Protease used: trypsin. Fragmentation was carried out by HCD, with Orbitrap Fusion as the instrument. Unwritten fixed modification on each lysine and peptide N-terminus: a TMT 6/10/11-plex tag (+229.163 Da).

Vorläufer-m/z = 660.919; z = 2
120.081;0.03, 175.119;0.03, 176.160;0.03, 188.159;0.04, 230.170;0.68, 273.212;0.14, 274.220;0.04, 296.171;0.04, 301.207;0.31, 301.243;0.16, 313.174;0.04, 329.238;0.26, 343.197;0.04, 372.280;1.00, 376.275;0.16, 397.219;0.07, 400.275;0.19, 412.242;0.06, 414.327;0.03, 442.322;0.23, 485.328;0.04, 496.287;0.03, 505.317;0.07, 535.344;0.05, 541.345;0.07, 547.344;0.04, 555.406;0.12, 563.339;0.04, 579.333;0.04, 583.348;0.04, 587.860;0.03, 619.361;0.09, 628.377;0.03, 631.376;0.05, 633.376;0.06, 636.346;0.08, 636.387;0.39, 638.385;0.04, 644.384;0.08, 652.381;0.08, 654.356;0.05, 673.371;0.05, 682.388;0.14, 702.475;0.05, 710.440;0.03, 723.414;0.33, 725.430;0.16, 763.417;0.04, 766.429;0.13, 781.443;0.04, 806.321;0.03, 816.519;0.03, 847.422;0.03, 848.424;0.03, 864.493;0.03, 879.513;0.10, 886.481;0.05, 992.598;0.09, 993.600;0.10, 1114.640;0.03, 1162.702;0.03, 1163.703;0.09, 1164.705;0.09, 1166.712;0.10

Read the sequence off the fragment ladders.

The neutral mass is 1319.823 Da for the 2+ precursor at m/z 660.919.

y series read C-terminus first; origin at water plus a proton (19.018):
y1 376.275: +357.257 = K(+229.16)
y2 505.317: +129.042 = E
y3 619.361: +114.044 = N
y4 766.429: +147.068 = F
y5 879.513: +113.084 = L/I
y6 992.598: +113.085 = L/I
Delta (MH+ - last y): 328.23 = V with the terminal +229.16

The b series is read from the N-terminus and starts from a proton (1.007):
b1 329.238: +328.231 = V with the terminal +229.16
b2 442.322: +113.084 = L/I
b3 555.406: +113.084 = L/I
b4 702.475: +147.069 = F
b5 816.519: +114.044 = N
The whole peptide (MH+ - H2O) lies 486.30 above the last b ion, matching possibly E + K(+229.16) (order not shown)

matched_peptide = VIIFNEK; calculated_mass = 1319.822 Da. The ladders do not distinguish L from I.

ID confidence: confident
Peak assignments:
imm F	120.081
intact tag	230.170
a1	301.243
b1	329.238
y1	376.275
a2	414.327
b2	442.322
y2	505.317
b3	555.406
y3	619.361
b4	702.475
y4	766.429
b5	816.519
y5	879.513
y6	992.598
y6 M+1	993.600